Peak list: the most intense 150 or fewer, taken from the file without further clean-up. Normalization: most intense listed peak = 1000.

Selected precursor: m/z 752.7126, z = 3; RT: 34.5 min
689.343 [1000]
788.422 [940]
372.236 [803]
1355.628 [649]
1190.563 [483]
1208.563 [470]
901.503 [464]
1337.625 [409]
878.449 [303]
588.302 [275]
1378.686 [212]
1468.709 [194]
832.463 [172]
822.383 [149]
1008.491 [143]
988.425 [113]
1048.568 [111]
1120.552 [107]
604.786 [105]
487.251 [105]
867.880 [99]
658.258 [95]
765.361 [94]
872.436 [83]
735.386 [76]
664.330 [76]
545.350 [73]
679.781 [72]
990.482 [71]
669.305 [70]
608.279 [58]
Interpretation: AEEAINHLGADSFLVTTDPQK (90%)
Molecular formula: C98H154N26O35
Mass error: +4.0 ppm
Explained intensity: 73%
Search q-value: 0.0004
Protein match: Probable cinnamyl alcohol dehydrogenase 9 (CAD9, P42734)
Taxon: Arabidopsis thaliana
Order not shown by the fragments: A1-H7, G9-S12, D18-K21
Fragment assignments:
  487.251 y4
  588.302 y5
  604.786 b12++
  669.305 b13-H2O++
  689.343 y6
  765.361 b7
  788.422 y7
  878.449 b8
  901.503 y8
  1048.568 y9
  1190.563 b12-H2O
  1208.563 b12
  1337.625 b13-H2O
  1355.628 b13
  1378.686 y13
  1468.709 b14

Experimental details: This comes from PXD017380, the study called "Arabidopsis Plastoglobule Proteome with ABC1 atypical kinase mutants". The sample comes from Arabidopsis thaliana. Experimental condition: strain: Col-0; time: 2.5 weeks growth; medium: soil, 16 hour photoperiod. The digesting enzyme was trypsin. The instrument was Q Exactive.